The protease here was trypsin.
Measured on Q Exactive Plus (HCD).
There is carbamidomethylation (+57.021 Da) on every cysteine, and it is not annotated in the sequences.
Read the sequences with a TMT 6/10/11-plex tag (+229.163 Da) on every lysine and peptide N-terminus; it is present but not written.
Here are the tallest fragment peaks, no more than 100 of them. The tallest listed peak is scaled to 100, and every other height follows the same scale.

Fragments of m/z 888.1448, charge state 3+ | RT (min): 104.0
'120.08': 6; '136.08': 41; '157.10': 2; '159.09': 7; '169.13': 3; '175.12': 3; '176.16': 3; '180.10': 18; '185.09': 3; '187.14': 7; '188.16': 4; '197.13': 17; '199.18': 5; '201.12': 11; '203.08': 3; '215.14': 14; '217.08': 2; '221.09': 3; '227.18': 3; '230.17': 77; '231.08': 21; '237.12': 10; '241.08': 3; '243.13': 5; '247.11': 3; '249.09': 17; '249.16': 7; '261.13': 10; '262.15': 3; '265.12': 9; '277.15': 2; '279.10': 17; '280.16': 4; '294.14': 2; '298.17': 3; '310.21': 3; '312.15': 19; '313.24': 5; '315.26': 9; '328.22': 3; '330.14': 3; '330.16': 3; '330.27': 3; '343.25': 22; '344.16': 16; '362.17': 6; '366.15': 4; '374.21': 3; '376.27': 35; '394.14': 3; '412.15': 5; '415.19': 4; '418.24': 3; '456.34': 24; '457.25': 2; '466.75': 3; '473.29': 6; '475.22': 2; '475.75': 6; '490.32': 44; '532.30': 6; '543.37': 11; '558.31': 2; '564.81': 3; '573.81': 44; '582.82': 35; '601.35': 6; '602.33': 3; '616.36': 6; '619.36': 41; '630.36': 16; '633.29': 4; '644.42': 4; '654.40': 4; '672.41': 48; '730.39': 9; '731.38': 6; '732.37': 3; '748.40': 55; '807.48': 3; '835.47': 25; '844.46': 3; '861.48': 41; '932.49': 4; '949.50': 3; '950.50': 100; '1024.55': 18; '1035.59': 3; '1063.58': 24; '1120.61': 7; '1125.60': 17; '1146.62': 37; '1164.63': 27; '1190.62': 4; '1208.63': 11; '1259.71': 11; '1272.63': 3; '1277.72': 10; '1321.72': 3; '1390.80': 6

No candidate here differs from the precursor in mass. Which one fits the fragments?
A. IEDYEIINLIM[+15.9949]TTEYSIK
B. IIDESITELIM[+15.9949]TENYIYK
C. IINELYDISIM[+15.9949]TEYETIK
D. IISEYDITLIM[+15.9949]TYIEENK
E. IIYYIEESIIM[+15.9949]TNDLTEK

The answer is D, IISEYDITLIM[+15.9949]TYIEENK.

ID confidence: near certain
Ion assignments: [(376.27, "y(1)"), (490.32, "y(2)"), (619.36, "y(3)"), (748.40, "y(4)"), (861.48, "y(5)"), (1024.55, "y(6)"), (1125.60, "y(7)"), (1272.63, "y(8)"), (343.25, "b(1)"), (456.34, "b(2)"), (543.37, "b(3)"), (672.41, "b(4)"), (835.47, "b(5)"), (950.50, "b(6)"), (1063.58, "b(7)"), (1164.63, "b(8)"), (1277.72, "b(9)"), (1390.80, "b(10)"), (473.29, "y(2)-NH3"), (601.35, "y(3)-H2O"), (602.33, "y(3)-NH3"), (730.39, "y(4)-H2O"), (731.38, "y(4)-NH3"), (844.46, "y(5)-NH3"), (1208.63, "y(8)-CH4SO"), (1321.72, "y(9)-CH4SO"), (654.40, "b(4)-H2O"), (932.49, "b(6)-H2O"), (1146.62, "b(8)-H2O"), (1259.71, "b(9)-H2O"), (315.26, "a(1)"), (644.42, "a(4)"), (807.48, "a(5)"), (1035.59, "a(7)"), (187.14, "int IT-CO"), (197.13, "int IT-H2O"), (199.18, "int LI-CO"), (201.12, "int IS"), (215.14, "int IT"), (217.08, "int SE"), (221.09, "int M[+15.9949]T-CO"), (227.18, "int LI"), (231.08, "int M[+15.9949]T-H2O"), (237.12, "int TY-CO"), (243.13, "int IE"), (247.11, "int TY-H2O"), (249.09, "int M[+15.9949]T"), (249.16, "int YI-CO"), (261.13, "int IM[+15.9949]"), (265.12, "int TY"), (277.15, "int YI"), (279.10, "int YD"), (310.21, "int ITL-H2O"), (312.15, "int ISE-H2O"), (328.22, "int ITL"), (330.16, "int ISE"), (344.16, "int IM[+15.9949]T-H2O"), (362.17, "int IM[+15.9949]T"), (374.21, "int LIM[+15.9949]"), (394.14, "int M[+15.9949]TY-H2O"), (412.15, "int M[+15.9949]TY"), (136.08, "imm(Y)"), (230.17, "whole tag")]